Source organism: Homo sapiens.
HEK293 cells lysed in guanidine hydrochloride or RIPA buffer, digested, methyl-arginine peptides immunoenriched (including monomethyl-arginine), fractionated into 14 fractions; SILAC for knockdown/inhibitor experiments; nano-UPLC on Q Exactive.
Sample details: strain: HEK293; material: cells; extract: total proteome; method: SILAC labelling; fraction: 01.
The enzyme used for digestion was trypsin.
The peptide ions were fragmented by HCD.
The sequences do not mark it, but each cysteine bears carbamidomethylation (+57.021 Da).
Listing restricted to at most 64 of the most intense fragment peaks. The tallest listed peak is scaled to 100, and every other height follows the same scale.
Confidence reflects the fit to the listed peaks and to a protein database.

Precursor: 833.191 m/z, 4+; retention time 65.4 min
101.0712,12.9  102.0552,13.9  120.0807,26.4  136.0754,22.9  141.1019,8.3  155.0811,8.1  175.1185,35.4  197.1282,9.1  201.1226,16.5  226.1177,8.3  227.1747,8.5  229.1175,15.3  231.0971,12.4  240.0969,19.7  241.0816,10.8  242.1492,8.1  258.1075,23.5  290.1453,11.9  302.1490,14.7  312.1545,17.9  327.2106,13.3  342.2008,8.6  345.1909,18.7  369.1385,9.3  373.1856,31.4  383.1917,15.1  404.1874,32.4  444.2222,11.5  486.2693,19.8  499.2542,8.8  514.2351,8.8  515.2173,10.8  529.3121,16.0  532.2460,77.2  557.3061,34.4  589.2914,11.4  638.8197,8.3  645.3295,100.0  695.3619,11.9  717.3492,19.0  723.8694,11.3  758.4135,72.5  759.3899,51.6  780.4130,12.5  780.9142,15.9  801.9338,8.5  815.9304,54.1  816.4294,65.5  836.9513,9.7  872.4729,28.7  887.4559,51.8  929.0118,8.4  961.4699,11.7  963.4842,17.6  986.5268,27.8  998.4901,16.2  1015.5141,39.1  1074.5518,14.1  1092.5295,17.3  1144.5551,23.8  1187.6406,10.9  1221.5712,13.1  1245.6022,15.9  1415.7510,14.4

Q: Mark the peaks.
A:
y1 +R 175.1185
y2 +D 290.1453
y3 +N 404.1874
y4 +Q 532.2460
y5 +I 645.3295
y6 +I 758.4135
y7 +E 887.4559
y8 +Q 1015.5141
y9 +E 1144.5551
y10 +T 1245.6022
b3 +APG 226.1177
b4 +F 373.1856
b5 +A 444.2222
b6 +L 557.3061
b12(2+) 638.8197
b13(2+) +L 695.3619
b14(2+) +Q 759.3899
b15(2+) +L 815.9304
b16(2+) +L 872.4729
b17(2+) +I 929.0118
b18(2+) +D 986.5268
y4-H2O 514.2351
y4-NH3 515.2173
y8-NH3 998.4901
y8-H2O(2+) 499.2542
a2 141.1019
a4 345.1909
a6 529.3121
int(PG) 155.0811
int(ID-CO) 201.1226
int(LL) 227.1747
int(ID) 229.1175
int(TE) 231.0971
int(EQ-H2O) 240.0969
int(LQ) 242.1492
int(EQ) 258.1075
int(PGF) 302.1490
int(LID) 342.2008
int(PGFAL) 486.2693
immonium Q 101.0712
immonium E 102.0552
immonium F 120.0807
b15(2+)+i 816.4294

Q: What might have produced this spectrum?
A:
1. APGFALPELEHNLQLLIDLTEQEIIQNDR - near certain, 99%

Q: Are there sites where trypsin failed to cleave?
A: Count: 0.

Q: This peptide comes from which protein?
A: Tuftelin-interacting protein 11 (TFIP11, Q9UBB9), residues 312 to 340.